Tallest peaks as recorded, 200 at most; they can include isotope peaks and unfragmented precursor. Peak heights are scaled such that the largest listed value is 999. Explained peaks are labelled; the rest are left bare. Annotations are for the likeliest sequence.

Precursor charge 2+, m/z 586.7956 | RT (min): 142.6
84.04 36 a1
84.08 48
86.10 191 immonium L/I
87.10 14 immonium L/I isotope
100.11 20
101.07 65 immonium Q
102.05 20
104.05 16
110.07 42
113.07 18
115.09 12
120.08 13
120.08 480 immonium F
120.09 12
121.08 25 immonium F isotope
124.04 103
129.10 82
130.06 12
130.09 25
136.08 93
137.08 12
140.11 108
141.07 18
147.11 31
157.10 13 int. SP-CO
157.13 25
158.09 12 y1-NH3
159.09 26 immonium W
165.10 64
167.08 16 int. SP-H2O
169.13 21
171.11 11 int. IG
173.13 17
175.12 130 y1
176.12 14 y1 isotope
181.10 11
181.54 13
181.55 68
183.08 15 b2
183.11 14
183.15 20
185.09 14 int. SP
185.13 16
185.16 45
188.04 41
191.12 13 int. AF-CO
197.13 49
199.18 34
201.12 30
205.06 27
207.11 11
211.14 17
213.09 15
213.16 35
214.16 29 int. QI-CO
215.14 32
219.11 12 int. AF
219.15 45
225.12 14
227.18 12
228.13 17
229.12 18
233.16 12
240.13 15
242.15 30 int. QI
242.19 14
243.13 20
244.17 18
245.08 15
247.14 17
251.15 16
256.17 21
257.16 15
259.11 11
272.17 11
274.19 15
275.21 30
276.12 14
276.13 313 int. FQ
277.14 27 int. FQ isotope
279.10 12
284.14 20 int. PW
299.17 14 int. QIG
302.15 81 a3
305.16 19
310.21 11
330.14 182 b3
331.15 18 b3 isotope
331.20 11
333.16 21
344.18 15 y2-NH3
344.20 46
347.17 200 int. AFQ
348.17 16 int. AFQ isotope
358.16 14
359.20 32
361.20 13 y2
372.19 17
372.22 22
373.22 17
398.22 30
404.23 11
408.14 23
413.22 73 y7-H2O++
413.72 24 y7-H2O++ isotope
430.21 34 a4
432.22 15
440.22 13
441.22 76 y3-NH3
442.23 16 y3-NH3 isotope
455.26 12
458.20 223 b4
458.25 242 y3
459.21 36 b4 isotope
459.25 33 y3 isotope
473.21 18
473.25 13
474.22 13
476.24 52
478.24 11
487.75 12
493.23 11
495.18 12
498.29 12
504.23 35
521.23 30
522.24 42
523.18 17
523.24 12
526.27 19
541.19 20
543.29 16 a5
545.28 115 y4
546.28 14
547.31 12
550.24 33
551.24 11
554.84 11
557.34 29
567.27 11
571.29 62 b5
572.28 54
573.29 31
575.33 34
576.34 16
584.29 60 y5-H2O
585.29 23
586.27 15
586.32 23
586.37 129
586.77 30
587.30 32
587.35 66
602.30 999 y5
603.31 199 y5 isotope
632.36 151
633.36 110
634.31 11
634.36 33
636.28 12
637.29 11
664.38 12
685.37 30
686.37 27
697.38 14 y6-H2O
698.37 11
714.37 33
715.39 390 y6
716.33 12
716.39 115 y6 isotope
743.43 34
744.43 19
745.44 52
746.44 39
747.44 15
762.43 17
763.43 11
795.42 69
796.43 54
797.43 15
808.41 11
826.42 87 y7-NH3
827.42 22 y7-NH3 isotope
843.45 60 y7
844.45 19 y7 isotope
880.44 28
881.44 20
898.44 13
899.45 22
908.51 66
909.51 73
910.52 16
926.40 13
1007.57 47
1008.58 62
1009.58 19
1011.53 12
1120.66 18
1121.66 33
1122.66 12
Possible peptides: {"[Gln->pyro-Glu]-QAFQIGSPWR": 0.99}
Mods: cyclisation to pyroglutamate on the N-terminus; Molecular formula: C55H77N15O14; Cleavages seen: 8 of 9; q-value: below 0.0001; Taxon: Homo sapiens; Measured neutral mass: 1171.577 Da; Order not shown by the fragments: Q1-A2

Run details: Species in the dataset: Escherichia coli and Homo sapiens. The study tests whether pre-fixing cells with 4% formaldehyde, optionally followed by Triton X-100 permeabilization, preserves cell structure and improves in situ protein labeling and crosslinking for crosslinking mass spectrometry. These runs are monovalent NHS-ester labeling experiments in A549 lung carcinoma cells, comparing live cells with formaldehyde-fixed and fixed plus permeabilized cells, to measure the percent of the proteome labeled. The sample: strain: A549; material: cells; treatment: 4% formaldehyde fixation; dose: 1 mM labeling reagent; time: 30 min labeling; medium: Ham's F-12K with 10% FBS. The digestion used trypsin. Spectra from Orbitrap Eclipse, fragmentation method HCD.